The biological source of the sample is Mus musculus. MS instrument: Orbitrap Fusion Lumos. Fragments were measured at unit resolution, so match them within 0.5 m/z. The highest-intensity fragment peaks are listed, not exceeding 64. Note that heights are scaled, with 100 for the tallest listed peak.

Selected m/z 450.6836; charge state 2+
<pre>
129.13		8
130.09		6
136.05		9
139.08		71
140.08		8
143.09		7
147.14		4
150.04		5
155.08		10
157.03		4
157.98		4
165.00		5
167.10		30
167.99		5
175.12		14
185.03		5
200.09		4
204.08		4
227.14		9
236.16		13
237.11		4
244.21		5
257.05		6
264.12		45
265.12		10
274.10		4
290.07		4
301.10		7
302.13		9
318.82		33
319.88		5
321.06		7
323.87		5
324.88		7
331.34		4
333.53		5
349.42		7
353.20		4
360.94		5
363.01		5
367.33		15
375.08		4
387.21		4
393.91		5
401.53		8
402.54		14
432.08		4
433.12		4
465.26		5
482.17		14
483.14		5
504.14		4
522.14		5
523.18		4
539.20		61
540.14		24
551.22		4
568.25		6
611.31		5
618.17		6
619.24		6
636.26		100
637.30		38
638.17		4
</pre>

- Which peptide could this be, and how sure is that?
  S(ph)PPGYGSR, probability 99%

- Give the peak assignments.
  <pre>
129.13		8 ?
130.09		6 ?
136.05		9 imm(Y)
139.08		71 ?
140.08		8 ?
143.09		7 ?
147.14		4 ?
150.04		5 ?
155.08		10 ?
157.03		4 y1-18
157.98		4 ?
165.00		5 ?
167.10		30 b2-98
167.99		5 ?
175.12		14 y1
185.03		5 ?
200.09		4 ?
204.08		4 ?
227.14		9 ?
236.16		13 ?
237.11		4 ?
244.21		5 ?
257.05		6 ?
264.12		45 b3-98
265.12		10 ?
274.10		4 ?
290.07		4 ?
301.10		7 y3-18
302.13		9 y3-17
318.82		33 y6^2+
319.88		5 ?
321.06		7 b4-98
323.87		5 ?
324.88		7 ?
331.34		4 ?
333.53		5 ?
349.42		7 ?
353.20		4 ?
360.94		5 ?
363.01		5 ?
367.33		15 y7^2+
375.08		4 ?
387.21		4 ?
393.91		5 ?
401.53		8 ?
402.54		14 ?
432.08		4 ?
433.12		4 ?
465.26		5 ?
482.17		14 y4
483.14		5 y4 M+1
504.14		4 ?
522.14		5 y5-17
523.18		4 ?
539.20		61 y5
540.14		24 y5 M+1
551.22		4 ?
568.25		6 ?
611.31		5 ?
618.17		6 ?
619.24		6 ?
636.26		100 y6
637.30		38 y6 M+1
638.17		4 ?
</pre>

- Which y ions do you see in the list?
  y1, y4, y5, y6 and y7.

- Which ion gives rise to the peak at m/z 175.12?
  The m/z 175.12 peak is y1, meaning the last residue (R), charge 1+.

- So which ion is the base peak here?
  m/z 636.26: y6, the last 6 residues (PGYGSR), charge 1+.